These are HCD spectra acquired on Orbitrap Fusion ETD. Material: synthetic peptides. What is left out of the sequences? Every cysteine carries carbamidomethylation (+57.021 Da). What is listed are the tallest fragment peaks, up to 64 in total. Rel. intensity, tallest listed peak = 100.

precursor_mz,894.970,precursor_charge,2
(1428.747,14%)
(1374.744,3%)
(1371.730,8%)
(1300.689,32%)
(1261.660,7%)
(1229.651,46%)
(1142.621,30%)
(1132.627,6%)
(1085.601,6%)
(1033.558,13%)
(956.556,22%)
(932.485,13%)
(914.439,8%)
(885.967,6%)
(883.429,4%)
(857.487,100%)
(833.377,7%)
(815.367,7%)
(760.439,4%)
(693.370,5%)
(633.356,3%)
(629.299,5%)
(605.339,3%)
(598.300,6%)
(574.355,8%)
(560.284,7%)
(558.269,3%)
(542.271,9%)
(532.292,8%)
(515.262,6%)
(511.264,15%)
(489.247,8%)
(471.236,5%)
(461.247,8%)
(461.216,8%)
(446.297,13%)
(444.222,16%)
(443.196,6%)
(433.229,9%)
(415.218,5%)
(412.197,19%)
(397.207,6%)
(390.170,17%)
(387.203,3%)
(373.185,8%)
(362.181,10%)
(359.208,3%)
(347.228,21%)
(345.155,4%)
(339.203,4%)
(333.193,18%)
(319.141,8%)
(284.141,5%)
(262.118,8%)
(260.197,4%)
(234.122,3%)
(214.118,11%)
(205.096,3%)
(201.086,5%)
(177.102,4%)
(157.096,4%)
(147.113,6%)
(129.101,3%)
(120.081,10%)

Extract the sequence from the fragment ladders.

For precursor m/z 894.970 and charge 2+: neutral mass 1787.925 Da.

The y series is read from the C-terminus and starts from water plus a proton (19.018):
y1 147.113: +128.095 = K
y2 260.197: +113.084 = L/I
y3 347.228: +87.031 = S
y4 446.297: +99.069 = V
y5 574.355: +128.058 = Q
y6 760.439: +186.084 = W
y7 857.487: +97.048 = P
y8 956.556: +99.069 = V
y9 1085.601: +129.045 = E
y10 1142.621: +57.020 = G
y11 1229.651: +87.030 = S
y12 1300.689: +71.038 = A
y13 1371.730: +71.041 = A
y14 1428.747: +57.017 = G
Difference between MH+ and the last y ion: 360.19 = a gap of unknown composition

The b ions, taken from the N-terminus, build up from a proton (1.007):
b ion 157.096: +156.089 = maybe R, or G + V; order not shown
b ion 214.118: +57.022 = G
b ion 489.247: +275.129 = maybe F + Q, or K + M(+15.99); order not shown
b ion 560.284: +71.037 = A
b ion 833.377: +273.093 = maybe S + W; order not shown

Between the cleavages of b 214.118 and y 1428.747, by the precursor mass: 147.08 = F

Partial sequence: <156.089>GFGAASGEVPWQVSLK. I and L are not distinguished.

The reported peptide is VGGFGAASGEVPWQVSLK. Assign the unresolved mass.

156.089: VG, 156.090 by calculation
Peptide mass: 1787.921 Da (calculated).

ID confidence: 99%
Labelled peaks: {"imm. F": 120.081, "a(2)": 129.101, "y(1)": 147.113, "b(2)": 157.096, "GF-CO internal": 177.102, "GF internal": 205.096, "b(3)": 214.118, "y(2)": 260.197, "GGF internal": 262.118, "PW internal": 284.141, "GGFG internal": 319.141, "y(3)": 347.228, "PWQ internal": 412.197, "y(4)": 446.297, "a(6)": 461.247, "b(6)-H2O": 471.236, "b(6)": 489.247, "VPWQ internal": 511.264, "a(7)": 532.292, "b(7)-H2O": 542.271, "b(7)": 560.284, "y(5)": 574.355, "PWQVS internal": 598.300, "b(8)-H2O": 629.299, "y(6)": 760.439, "b(10)-H2O": 815.367, "b(10)": 833.377, "y(7)": 857.487, "p-H2O 2+": 885.967, "b(11)-H2O": 914.439, "y(8)": 956.556, "y(9)": 1085.601, "y(10)": 1142.621, "y(11)": 1229.651, "y(12)": 1300.689, "y(13)": 1371.730, "y(14)": 1428.747}